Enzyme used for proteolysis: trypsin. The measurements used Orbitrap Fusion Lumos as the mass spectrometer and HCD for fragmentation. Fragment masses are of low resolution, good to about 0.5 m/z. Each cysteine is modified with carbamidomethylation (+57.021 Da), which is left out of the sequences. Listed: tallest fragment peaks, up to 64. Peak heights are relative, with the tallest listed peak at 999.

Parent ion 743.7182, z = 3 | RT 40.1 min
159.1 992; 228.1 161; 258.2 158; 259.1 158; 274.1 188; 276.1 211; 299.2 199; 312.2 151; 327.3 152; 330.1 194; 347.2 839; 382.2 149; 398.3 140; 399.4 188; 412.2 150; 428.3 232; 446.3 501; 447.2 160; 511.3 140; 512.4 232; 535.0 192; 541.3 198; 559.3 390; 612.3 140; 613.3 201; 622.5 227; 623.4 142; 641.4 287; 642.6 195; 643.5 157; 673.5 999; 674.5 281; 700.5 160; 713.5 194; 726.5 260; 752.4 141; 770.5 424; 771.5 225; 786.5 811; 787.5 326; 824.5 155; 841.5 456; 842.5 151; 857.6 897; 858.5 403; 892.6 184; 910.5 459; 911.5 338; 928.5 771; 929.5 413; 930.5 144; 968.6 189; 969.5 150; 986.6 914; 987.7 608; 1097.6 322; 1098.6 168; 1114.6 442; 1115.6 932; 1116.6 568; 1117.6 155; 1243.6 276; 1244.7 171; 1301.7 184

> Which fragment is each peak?
276.1,y2 +EK
347.2,y3 +A
446.3,y4 +V
559.3,y5 +L
673.5,y6 +N
786.5,y7 +L
857.6,y8 +A
986.6,y9 +E
1115.6,y10 +E
1301.7,y11 +W
399.4,b4
512.4,b5 +L
641.4,b6 +E
770.5,b7 +E
841.5,b8 +A
928.5,b9 +S
1114.6,b10 +W
1243.6,b11 +E
622.5,b11++
892.6,b16++
258.2,y2-H2O
428.3,y4-H2O
541.3,y5-H2O
382.2,b4-NH3
752.4,b7-H2O
824.5,b8-NH3
910.5,b9-H2O
713.5,b13-H2O++
613.3,b11-H2O++ or a6
968.6,y9-H2O or b18-H2O++
159.1,immonium W
447.2,y4 isotope
674.5,y6 isotope
771.5,b7 isotope
787.5,y7 isotope
842.5,b8 isotope
858.5,y8 isotope
911.5,b9-H2O isotope
929.5,b9 isotope
987.7,y9 isotope
1116.6,y10 isotope
1244.7,b11 isotope

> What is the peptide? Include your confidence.
  KNGVLEEASWEEALNLVAEK (prob. 0.99)

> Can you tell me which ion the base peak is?
That peak, m/z 673.5, is y6: the last 6 residues (NLVAEK), charge 1+.

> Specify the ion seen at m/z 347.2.
m/z 347.2 represents y3, namely the last 3 residues (AEK), charge 1+.

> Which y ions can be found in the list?
y2, y3, y4, y5, y6, y7, y8, y9, y10 and y11.

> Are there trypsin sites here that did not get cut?
Uncut after K1; total 1.